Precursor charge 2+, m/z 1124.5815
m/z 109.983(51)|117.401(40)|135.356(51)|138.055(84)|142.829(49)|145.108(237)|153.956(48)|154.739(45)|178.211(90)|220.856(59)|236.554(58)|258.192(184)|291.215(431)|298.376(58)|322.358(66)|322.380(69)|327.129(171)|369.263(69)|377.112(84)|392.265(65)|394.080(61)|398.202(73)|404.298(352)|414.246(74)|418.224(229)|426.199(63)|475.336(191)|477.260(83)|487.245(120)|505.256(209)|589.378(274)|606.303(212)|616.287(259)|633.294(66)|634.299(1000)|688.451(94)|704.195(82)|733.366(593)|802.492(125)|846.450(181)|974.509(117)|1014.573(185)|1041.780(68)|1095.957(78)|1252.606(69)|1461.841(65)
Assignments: 291.22 y_1 +K[iTRAQ4plex], 404.30 y_2 +L, 475.34 y_3 +A, 589.38 y_4 +N, 688.45 y_5 +V, 802.49 y_6 +N, 1014.57 y_8 +PD, 258.19 b_1 +[iTRAQ4plex]-I, 418.22 b_2 +C[Carbamidomethyl], 505.26 b_3 +S, 634.30 b_4 +E, 733.37 b_5 +V, 846.45 b_6 +L, 974.51 b_7 +Q, 487.25 b_3-H2O, 616.29 b_4-H2O, 477.26 a_3, 606.30 a_4, 327.13 internal-PDN, 377.11 internal-C[Carbamidomethyl]SE, 426.20 internal-PDNV, 145.11 cleaved tag
Shortlist: {"[iTRAQ4plex]-IC[Carbamidomethyl]SEVLQMEPDNVNALK[iTRAQ4plex]": "99%"}
Elemental formula: C90[13C]6H162N24[15N]2O31S2
Theoretical neutral mass: 2247.1483 Da
From protein: DnaJ homolog subfamily C member 3 (Dnajc3, Q91YW3)
Protein's organism: Mus musculus
Neutral mass: 2247.148 Da
Stretches of unproven order: M8-E9, P10-D11

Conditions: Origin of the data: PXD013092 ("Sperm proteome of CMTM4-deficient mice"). The sample analysed here came from Mus musculus. Pooled sperm proteins reduced with DTT, alkylated with iodoacetamide, trypsin digested overnight, iTRAQ labelled; analysed on a Q Exactive. Recorded for this sample: material: sperm; itraq mix: Cmtm4 knockout and wild type. The enzyme used for digestion was trypsin. Run on Q Exactive.